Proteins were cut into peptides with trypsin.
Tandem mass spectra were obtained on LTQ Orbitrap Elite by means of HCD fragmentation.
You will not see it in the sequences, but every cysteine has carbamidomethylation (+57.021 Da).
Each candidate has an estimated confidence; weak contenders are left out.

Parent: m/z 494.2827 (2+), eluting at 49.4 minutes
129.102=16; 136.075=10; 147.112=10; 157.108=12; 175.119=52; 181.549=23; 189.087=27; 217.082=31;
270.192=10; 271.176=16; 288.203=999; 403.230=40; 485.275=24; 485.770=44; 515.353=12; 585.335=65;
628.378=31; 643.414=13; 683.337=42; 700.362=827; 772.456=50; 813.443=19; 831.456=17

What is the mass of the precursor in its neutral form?
986.551 Da, which is the difference m/z − 1.00728 multiplied by 2.

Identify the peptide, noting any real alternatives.
RLTVDDIR
Certainty: 0.99

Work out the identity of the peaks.
y1-H2O at 157.108; y1 at 175.119; b2 at 270.192; y2-NH3 at 271.176; y2 at 288.203; y3 at 403.230; prec-H2O^2 at 485.275; prec-NH3^2 at 485.770; b5 at 585.335; b6-NH3 at 683.337; b6 at 700.362; b7 at 813.443; y7 at 831.456

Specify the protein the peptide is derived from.
Glucose-6-phosphate 1-dehydrogenase X (G6pdx, Q00612), residues 74 to 81.

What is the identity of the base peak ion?
That peak, m/z 288.203, is y2: the last 2 residues (IR), charge 1+.

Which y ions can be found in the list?
y1, y2, y3 and y7.

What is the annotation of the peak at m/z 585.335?
The peak at m/z 585.335 is the ion b5, which here means the first 5 residues (RLTVD), charge 1+.